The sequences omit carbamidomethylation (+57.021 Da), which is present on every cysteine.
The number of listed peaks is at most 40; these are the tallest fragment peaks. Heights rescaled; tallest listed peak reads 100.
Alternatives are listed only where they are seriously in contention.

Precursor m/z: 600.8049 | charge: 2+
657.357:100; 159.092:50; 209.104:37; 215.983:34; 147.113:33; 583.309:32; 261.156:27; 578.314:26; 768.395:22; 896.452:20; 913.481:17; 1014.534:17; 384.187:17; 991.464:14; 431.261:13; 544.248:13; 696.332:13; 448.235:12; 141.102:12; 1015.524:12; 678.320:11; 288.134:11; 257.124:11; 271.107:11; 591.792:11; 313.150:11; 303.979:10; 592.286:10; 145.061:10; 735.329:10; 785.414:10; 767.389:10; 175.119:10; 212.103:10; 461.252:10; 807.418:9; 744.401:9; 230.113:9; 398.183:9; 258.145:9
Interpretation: WTQQPEAVNK
Confidence: confident
Lower-ranked matches: nothing close
Formula: C53H81N15O17; Theoretical neutral mass: 1199.5935 Da; Matched intensity: 54%; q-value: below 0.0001; Species: Bos taurus; Neutral mass: 1199.595 Da
Ions assigned: 147.113 y1, 159.092 immonium W, 212.103 int. TQ-H2O, 230.113 int. TQ, 257.124 int. QQ, 261.156 y2, 288.134 b2, 398.183 b3-H2O, 431.261 y4, 448.235 y8-H2O++, 544.248 b4, 591.792 precursor-H2O++, 592.286 precursor-NH3++, 657.357 y6, 768.395 y7-NH3, 785.414 y7, 896.452 y8-NH3, 913.481 y8

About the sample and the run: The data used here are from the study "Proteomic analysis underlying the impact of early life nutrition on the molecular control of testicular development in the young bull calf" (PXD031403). This sample is of Bos taurus origin. Sample conditions: material: testes parenchyma. The proteins underwent trypsin digestion. The instrument in this experiment was Q Exactive; ions were fragmented by HCD.